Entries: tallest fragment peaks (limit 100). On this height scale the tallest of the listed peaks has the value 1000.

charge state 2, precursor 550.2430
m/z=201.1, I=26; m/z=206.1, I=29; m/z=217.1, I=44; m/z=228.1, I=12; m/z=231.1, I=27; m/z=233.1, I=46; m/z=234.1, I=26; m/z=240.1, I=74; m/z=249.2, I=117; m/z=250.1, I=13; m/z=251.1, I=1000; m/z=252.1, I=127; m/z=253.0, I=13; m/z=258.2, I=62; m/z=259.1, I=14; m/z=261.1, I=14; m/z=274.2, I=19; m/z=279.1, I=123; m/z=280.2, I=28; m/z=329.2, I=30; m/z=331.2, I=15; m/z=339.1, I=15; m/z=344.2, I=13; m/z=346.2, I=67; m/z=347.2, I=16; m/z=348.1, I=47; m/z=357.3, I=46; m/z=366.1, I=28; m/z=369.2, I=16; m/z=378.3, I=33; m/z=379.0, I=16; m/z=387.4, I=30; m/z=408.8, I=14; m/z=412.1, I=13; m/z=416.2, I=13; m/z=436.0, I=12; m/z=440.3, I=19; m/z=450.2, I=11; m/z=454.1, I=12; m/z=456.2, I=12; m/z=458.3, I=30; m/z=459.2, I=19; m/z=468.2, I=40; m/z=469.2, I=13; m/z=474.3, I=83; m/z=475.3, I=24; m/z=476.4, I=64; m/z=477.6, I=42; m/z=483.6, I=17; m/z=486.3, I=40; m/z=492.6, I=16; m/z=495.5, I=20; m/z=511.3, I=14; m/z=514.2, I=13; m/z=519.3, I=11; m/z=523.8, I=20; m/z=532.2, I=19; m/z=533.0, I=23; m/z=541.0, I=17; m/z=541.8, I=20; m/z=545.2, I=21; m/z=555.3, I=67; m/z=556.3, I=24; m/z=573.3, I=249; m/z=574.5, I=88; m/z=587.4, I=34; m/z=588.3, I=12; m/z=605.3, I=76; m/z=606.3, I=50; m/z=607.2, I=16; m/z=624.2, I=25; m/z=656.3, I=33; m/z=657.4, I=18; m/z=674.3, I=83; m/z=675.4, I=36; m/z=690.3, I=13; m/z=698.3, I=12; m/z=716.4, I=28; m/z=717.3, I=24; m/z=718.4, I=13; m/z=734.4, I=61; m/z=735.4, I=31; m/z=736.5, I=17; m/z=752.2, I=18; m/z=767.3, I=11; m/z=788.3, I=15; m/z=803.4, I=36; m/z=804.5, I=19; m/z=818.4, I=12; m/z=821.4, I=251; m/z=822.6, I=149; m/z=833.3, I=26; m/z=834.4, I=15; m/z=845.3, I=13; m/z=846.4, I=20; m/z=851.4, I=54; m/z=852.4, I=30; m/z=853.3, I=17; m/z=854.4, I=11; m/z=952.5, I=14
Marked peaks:
| m/z | ion |
|---|---|
| 249.2 | y(2)+ |
| 476.4 | y(4)+ |
| 605.3 | y(5)+ |
| 821.4 | y(7)+ |
| 279.1 | b(2)+ |
| 366.1 | b(3)+ |
| 624.2 | b(5)+ |
| 851.4 | b(7)+ |
| 231.1 | y(2)-H2O+ |
| 458.3 | y(4)-H2O+ |
| 587.4 | y(5)-H2O+ |
| 716.4 | y(6)-H2O+ |
| 803.4 | y(7)-H2O+ |
| 833.3 | b(7)-H2O+ |
| 251.1 | a(2)+ |
| 804.5 | y(7)-H2O+ isotope |
| 822.6 | y(7)+ isotope |
| 852.4 | b(7)+ isotope |
Peptide candidates: {"DYSEEKVTE": 0.99}
Theoretical neutral mass: 1098.4717 Da
Error: -0.2 ppm
Intensity explained: 46%
Backbone bonds with an ion: 5 of 8

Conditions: The material is from Arabidopsis thaliana. Recorded for this sample: genotype: DCS6 overexpression (YFP tag); treatment: immunoprecipitation bait DCS6 (YFP tag). Enzyme used for proteolysis: trypsin. Fragmentation was carried out by HCD, with Orbitrap Fusion as the instrument. Fragments were measured at unit resolution, so match them within 0.5 m/z.